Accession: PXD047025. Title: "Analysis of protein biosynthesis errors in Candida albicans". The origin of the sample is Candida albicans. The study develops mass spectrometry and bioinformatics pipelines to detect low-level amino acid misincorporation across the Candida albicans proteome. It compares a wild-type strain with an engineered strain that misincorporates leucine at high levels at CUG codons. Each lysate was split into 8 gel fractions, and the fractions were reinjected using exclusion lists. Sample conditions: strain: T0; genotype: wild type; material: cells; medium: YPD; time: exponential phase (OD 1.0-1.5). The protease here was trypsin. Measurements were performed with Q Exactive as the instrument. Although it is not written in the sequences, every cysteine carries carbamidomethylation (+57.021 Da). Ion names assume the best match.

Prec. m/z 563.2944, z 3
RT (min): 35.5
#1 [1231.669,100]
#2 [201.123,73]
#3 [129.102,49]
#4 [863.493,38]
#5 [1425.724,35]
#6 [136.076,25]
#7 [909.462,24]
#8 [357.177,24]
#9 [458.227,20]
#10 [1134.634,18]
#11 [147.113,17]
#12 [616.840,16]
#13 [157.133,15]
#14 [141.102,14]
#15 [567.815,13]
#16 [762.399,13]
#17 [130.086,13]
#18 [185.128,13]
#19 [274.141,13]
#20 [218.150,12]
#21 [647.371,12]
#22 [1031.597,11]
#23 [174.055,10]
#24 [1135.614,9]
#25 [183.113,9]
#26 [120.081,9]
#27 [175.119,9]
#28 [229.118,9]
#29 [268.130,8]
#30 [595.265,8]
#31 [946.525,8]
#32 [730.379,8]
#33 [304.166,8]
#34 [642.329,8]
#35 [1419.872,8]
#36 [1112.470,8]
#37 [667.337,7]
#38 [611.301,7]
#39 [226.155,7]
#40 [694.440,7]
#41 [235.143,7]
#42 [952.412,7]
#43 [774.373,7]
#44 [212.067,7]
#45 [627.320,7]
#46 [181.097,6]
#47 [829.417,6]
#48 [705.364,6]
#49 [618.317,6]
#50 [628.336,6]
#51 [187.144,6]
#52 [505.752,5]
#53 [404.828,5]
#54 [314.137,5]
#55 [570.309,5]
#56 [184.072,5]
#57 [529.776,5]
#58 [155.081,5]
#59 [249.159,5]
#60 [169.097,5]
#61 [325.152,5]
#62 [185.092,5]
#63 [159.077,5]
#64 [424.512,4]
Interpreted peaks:
147.113	y1 +K
218.150	y2 +A
647.371	y6
762.399	y7 +D
909.462	y8 +F
567.815	y10^2 +PK
1231.669	y11 +P
730.379	y13^2 +NN
229.118	b2 +DI
129.102	y1-H2O
130.086	y1-NH3
325.152	b3-H2O
201.123	a2
120.081	F immonium
Best match: DINNPPKFDNTTIAK (confident, 99%)
Modified residues: none
Elemental formula: C74H118N20O25
Monoisotopic mass: 1686.8577 Da
Mass error: +2.2 ppm
Bond coverage: 8 of 14
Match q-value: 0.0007
From protein: Mitochondrial 37S ribosomal protein MRP4 (CAALFM_C603730CA, A0A1D8PQ89)
Order not shown by the fragments: D1-I2, P6-K7, N10-I13